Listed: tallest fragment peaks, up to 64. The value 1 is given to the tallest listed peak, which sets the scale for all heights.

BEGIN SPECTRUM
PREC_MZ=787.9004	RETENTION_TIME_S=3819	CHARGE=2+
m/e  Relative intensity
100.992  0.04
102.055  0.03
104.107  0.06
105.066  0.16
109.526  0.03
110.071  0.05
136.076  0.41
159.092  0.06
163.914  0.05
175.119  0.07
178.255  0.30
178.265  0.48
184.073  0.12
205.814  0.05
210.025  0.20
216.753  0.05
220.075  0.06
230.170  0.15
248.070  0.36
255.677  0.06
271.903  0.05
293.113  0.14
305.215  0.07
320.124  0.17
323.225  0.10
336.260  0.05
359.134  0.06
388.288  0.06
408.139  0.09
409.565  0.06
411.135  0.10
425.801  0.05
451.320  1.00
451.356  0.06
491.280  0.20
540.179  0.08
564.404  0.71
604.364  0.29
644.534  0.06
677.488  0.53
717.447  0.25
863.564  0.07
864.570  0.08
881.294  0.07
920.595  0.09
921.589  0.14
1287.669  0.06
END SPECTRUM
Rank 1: SC[+57.0215]YEDGWLIK[+304.2071]
Confidence in the match: 99%
Chemical formula: C65[13C]7H108N14[15N]2O21S | Monoisotopic mass: 1573.7771 Da | Mass error: +5.8 ppm | Matched intensity: 53% | From protein: Glycine cleavage system H protein, mitochondrial (Gcsh, Q91WK5) | Observed mass: 1573.786 Da | Residues whose order the peaks leave open: S1-C2
Annotated peaks: 451.320 = y1, 564.404 = y2, 677.488 = y3, 136.076 = imm Y, 248.070 = b2, 293.113 = int YE, 411.135 = b3, 408.139 = int YED, 920.595 = y5, 540.179 = b4, 864.570 = y4 iso1, 863.564 = y4, 305.215 = tag ion, 159.092 = imm W, 220.075 = a2, 359.134 = int DGW, 102.055 = imm E

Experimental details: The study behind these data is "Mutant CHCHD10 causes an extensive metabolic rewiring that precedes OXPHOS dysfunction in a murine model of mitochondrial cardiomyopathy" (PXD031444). The sample material stems from Mus musculus. Recorded for this sample: material: heart. Proteolysis was carried out with trypsin. Peptides were fragmented with HCD and the spectra were recorded on Orbitrap Fusion Lumos.